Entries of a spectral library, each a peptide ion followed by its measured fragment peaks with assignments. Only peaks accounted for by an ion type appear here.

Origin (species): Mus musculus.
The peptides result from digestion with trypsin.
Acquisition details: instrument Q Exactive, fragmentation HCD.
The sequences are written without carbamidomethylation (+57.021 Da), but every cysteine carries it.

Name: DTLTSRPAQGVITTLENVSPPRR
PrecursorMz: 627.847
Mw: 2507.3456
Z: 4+
Mass Abund assignment
175.1198 0.441 y1
187.1445 0.268 int. TL-CO
189.0876 0.938 a2
199.0719 0.410 b2-H2O
215.1396 0.219 int. TL
217.0825 0.719 b2
243.1345 0.111 int. LE
284.1626 0.193 int. VSP
312.1565 0.392 b3-H2O
413.2384 0.102 y7(2+)
431.2152 0.094 b4
508.3021 0.171 y4-NH3
525.3273 0.166 y4
534.3068 0.108 y9(2+)
584.8259 0.189 y10(2+)
612.3596 0.183 y5
635.3514 0.543 y11(2+)
691.8939 0.594 y12(2+)
693.3898 0.302 y19(3+)
727.0726 1.000 y20(3+)
764.7689 0.638 y21(3+)
769.9388 0.248 y14(2+)
798.4457 0.079 y22(3+)
918.0168 0.198 y17(2+)
937.4972 0.095 y8-NH3
1027.5260 0.251 b10
1126.5905 0.145 b11
END
Confidence: 99%